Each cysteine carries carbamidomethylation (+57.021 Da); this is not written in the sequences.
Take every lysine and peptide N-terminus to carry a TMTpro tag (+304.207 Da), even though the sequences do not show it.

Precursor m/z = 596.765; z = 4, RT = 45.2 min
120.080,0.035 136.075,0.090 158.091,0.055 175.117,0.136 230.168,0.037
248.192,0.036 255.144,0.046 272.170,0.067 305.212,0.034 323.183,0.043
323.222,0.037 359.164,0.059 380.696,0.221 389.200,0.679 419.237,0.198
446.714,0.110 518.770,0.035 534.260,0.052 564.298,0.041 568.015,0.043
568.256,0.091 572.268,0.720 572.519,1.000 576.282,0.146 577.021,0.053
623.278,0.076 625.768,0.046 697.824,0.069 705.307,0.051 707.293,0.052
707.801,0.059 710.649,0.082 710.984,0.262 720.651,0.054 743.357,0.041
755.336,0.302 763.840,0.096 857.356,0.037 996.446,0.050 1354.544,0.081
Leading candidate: S(ph)RDDLYDQDDSRDFPR [high]
Share of listed intensity explained: 82%; Bond coverage: 10 of 15; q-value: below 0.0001; Protein match: Lipolysis-stimulated lipoprotein receptor (LSR, Q86X29); Taxon: Homo sapiens; Neutral mass: 2383.031 Da; Residues whose order the peaks leave open: S1-D4, Q8-D9, S11-R12
Assignments:
m/z 175.117: y1
m/z 272.170: y2
m/z 419.237: y3
m/z 534.260: y4
m/z 389.200: y6++
m/z 446.714: y7++
m/z 568.256: y9++
m/z 625.768: y10++
m/z 707.293: y11++
m/z 763.840: y12++
m/z 158.091: y1-NH3
m/z 255.144: y2-NH3
m/z 323.183: b3-H3PO4++
m/z 380.696: b4-H3PO4++
m/z 518.770: b6-H3PO4++
m/z 576.282: b7-H3PO4++
m/z 697.824: b9-H3PO4++
m/z 755.336: b10-H3PO4++
m/z 572.268: precursor-H3PO4++++
m/z 359.164: DSR internal
m/z 120.080: imm. F
m/z 136.075: imm. Y
m/z 305.212: tag ion
m/z 572.519: precursor-H3PO4++++ iso1
m/z 707.801: y11++ iso1

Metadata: Species in the dataset: Homo sapiens and Bos taurus. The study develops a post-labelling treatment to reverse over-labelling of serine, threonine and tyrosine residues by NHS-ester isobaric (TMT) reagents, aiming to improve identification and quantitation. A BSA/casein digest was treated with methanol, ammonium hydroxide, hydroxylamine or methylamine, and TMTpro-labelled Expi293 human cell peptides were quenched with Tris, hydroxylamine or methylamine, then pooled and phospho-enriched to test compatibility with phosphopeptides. Experimental condition: strain: Expi293; material: cell line tryptic peptides; treatment: pooled quench conditions; extract: phosphopeptide enriched (Zr IMAC); pooled channels: Tris, hydroxylamine, methylamine quench. The peptides result from digestion with trypsin. Acquired on Orbitrap Ascend with HCD.